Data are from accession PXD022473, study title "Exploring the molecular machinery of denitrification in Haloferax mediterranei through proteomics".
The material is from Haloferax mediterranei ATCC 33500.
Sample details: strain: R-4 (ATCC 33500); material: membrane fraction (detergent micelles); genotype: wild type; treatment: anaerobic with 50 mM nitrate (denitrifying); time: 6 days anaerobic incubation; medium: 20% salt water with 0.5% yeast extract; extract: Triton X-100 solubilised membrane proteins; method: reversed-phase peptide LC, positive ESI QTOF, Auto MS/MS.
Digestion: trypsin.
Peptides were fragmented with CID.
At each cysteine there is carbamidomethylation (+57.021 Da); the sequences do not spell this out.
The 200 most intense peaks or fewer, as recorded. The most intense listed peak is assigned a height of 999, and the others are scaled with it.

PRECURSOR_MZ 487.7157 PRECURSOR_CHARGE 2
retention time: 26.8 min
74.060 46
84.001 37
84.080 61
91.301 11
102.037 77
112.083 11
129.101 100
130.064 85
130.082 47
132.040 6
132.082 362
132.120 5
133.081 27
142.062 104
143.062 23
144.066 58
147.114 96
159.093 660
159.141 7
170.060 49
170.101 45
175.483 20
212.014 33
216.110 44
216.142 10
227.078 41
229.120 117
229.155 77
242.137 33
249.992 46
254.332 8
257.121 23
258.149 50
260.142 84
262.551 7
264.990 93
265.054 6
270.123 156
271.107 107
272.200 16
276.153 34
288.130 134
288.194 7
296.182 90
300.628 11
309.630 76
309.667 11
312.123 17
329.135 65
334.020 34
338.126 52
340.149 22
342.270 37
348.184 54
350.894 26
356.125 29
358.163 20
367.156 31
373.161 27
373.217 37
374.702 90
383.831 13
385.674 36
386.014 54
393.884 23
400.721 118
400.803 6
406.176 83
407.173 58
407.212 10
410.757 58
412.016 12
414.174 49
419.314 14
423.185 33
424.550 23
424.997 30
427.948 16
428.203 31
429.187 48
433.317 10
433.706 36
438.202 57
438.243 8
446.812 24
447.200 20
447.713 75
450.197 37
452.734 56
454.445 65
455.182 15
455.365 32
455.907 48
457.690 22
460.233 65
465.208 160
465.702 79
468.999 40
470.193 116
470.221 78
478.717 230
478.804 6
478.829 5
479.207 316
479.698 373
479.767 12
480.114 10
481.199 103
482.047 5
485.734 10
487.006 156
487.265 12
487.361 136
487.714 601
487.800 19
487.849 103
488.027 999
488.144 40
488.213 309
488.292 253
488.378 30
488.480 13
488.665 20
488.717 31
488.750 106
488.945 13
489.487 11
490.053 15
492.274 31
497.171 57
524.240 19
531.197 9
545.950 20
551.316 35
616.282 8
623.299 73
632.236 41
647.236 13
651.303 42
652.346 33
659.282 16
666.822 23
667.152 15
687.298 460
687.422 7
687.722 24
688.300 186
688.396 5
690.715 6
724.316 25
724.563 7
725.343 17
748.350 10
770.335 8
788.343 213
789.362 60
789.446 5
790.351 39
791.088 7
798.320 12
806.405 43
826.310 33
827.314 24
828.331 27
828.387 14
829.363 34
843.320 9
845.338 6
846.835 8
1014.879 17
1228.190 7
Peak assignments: y1 +K 147.114, y2 +E 276.153, y3 +M(ox) 423.185, y4 +T 524.240, y5 +Y 687.298, y6 +T 788.343, b2 +WT 288.130, b6 828.331, y1-H2O 129.101, y2-H2O 258.149, y4-CH4SO 460.233, y5-CH4SO 623.299, y6-H2O 770.335, y6-H2O++ 385.674, b2-H2O 270.123, a2 260.142, p-H2O++ 478.717, p-NH3++ 479.207, p++ 487.714, imm. T 74.060, imm. K-NH3 84.080, imm. W 159.093, y5 iso1 688.300
Candidate sequences:
* WTYTM(ox)EK (99%)
Modified residues: oxidation on M5; Elemental formula: C44H63N9O14S; Theoretical neutral mass: 973.4215 Da; Bonds covered: 6 of 6; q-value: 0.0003; Protein's organism: Haloferax mediterranei; Measured neutral mass: 973.417 Da; Stretches of unproven order: none